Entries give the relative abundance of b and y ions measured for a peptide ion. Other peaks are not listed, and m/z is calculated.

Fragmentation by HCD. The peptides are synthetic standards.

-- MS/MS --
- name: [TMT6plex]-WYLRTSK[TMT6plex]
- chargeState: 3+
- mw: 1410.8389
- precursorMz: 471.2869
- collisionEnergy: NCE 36
  Ion m/z    Height annotation
-----------------------------
 360.7319         5      y4^2
 376.2757       100        y1
 416.2495        24        b1
 424.7527        16      b4^2
 463.3078        45        y2
 498.8056        15      y6^2
 518.7925         5      b6^2
 564.3555        51        y3
 579.3129        50        b2
 692.3969        15        b3

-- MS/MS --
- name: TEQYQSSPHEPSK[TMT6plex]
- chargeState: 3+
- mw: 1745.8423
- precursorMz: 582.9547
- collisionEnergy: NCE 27
  Ion m/z    Height annotation
-----------------------------
 231.0975        55        b2
 359.1561        29        b3
 413.7346        10      y5^2
 462.2610        37      y6^2
 505.7770        11      y7^2
 549.2931        63      y8^2
 560.3605        61        y3
 613.3223        37      y9^2
 694.8540       100     y10^2
 758.8833        90     y11^2

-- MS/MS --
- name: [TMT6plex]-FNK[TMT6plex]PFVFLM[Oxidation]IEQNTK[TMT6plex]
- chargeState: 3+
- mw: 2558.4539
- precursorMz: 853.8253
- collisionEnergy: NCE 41
  Ion m/z    Height annotation
-----------------------------
 376.2757        49        y1
 377.2386        16        b1
 424.7733        35      b3^2
 473.2997         9      b4^2
 477.3234        36        y2
 491.2816        17        b2
 546.8339        96      b5^2
 591.3663        33        y3
 596.3682       100      b6^2
 669.9023        95      b7^2
 719.4249        28        y4
 726.4444        37      b8^2
 799.9621         4      b9^2
 848.4675        25        y5
 961.5516        13        y6
1092.6606         8        b5
1191.7290         7        b6
1338.7975         3        b7
1451.8815         2        b8

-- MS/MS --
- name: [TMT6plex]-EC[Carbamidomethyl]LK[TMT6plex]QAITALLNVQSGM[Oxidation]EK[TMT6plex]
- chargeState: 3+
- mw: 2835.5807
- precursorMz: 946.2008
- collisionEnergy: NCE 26
  Ion m/z    Height annotation
-----------------------------
 359.2128         3        b1
 376.2757        15        y1
 462.7365         6      y6^2
 495.2964         2      b4^2
 505.3183         9        y2
 512.2708         4      y7^2
 559.3256         5      b5^2
 569.2922         3      y8^2
 594.8442        12      b6^2
 625.8342         3      y9^2
 651.3862        29      b7^2
 652.3537         4        y3
 682.3763         3     y10^2
 701.9100        27      b8^2
 709.3752        19        y4
 737.4286        61      b9^2
 793.9706       100     b10^2
 796.4072        37        y5
 850.5127        77     b11^2
 860.4792        11     y14^2
 907.5341        73     b12^2
 924.4658        44        y6
 957.0684        79     b13^2
1021.0977        29     b14^2
1023.5342        14        y7
1064.6136        11     b15^2
1093.1244         2     b16^2
1137.5771        22        y8
1166.6421         3     b17^2
1231.1633         4     b18^2
1250.6613         9        y9
1301.7651         3        b7
1363.7452         3       y10
1434.7823         2       y11
1473.8500         3        b9
1535.8301         2       y12

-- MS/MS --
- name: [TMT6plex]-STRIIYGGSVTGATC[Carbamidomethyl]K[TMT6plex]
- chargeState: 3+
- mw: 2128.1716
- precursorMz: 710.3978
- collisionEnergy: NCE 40
  Ion m/z    Height annotation
-----------------------------
 268.6568         9      y2^2
 287.6791        23      b3^2
 317.2022         6        b1
 319.1807         8      y3^2
 344.2212         3      b4^2
 376.2757       100        y1
 400.7632         8      b5^2
 418.2499         5        b2
 482.2949         6      b6^2
 510.8056         6      b7^2
 536.3064        62        y2
 539.3163        15      b8^2
 574.3510        11        b3
 582.8323        53      b9^2
 632.3666        16     b10^2
 637.3541        47        y3
 682.8904        13     b11^2
 708.3912        20        y4
 711.4011        23     b12^2
 746.9197         8     b13^2
 765.4127        42        y5
 797.4435         3     b14^2
 800.5192         6        b5
 866.4603        35        y6
 965.5287         8        y7
1077.6254         7        b8
1164.6575        12        b9
1263.7258         5       b10

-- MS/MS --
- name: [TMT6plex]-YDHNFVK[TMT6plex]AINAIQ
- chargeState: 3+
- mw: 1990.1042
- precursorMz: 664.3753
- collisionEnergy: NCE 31
  Ion m/z    Height annotation
-----------------------------
 147.0764        81        y1
 260.1605        27        y2
 323.1633        15      b3^2
 380.1848        75      b4^2
 393.2336         2        b1
 445.2405         2        y4
 453.7190        60      b5^2
 503.2532        21      b6^2
 508.2605        23        b2
 645.3194        21        b3
 681.8821        44      b7^2
 717.4007        40      b8^2
 759.3623         6        b4
 773.9427        35      b9^2
 830.9642        54     b10^2
 866.4828       100     b11^2
 906.4307         2        b5
 923.0248        38     b12^2
 986.6196        10        y7
1005.4991         2        b6
1085.6880         4        y8

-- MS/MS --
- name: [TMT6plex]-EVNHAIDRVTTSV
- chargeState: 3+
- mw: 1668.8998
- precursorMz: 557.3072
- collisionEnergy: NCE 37
  Ion m/z    Height annotation
-----------------------------
 118.0863         9        y1
 205.1183        15        y2
 306.1660         1        y3
 355.1952        66      b4^2
 359.2128        11        b1
 390.7137        23      b5^2
 447.2558         2      b6^2
 458.2812        16        b2
 504.7692         3      b7^2
 549.7988         6     y10^2
 572.3242       100        b3
 582.8198         8      b8^2
 632.3540         3      b9^2
 656.3544         2     y12^2
 662.3832         8        y6
 682.8778         5     b10^2
 709.3831         5        b4
 733.4017         6     b11^2
 776.9177         8     b12^2
 777.4101        19        y7
 780.4202         2        b5
 890.4942        45        y8
 961.5313        25        y9
1008.5312         1        b7

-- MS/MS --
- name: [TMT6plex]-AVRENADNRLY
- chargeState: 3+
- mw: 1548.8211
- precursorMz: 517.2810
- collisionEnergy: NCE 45
  Ion m/z    Height annotation
-----------------------------
 182.0812        19        y1
 278.6920        18      b3^2
 295.1652         6        y2
 301.2073        57        b1
 343.2133         5      b4^2
 400.2757        48        b2
 435.7534         7      b6^2
 451.2664         6        y3
 493.2668       100      b7^2
 550.2883        35      b8^2
 565.3093        75        y4
 575.7836         3      y9^2
 625.3178         3     y10^2
 680.3362        11        y5
 751.3734        11        y6
 865.4163         8        y7
 985.5264         3        b7
 994.4589         6        y8